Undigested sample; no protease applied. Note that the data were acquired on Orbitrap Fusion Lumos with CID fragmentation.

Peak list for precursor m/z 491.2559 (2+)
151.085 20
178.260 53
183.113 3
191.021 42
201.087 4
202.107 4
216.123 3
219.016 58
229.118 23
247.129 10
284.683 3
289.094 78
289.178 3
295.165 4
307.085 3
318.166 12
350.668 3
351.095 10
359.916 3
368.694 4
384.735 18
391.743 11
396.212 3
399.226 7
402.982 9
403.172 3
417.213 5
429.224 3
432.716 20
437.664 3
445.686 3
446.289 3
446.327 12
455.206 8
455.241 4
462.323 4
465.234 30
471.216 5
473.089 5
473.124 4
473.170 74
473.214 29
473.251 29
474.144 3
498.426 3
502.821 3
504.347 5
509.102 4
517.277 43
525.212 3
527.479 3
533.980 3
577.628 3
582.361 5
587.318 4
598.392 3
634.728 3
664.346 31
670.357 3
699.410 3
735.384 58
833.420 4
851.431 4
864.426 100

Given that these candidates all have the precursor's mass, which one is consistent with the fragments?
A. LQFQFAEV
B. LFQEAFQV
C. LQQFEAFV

Pick A, LQFQFAEV.

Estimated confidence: firm
Ions assigned: {"864.426": "b7", "735.384": "b6", "517.277": "b4", "664.346": "b5", "465.234": "y4", "229.118": "y2-H2O", "318.166": "y3", "247.129": "y2"}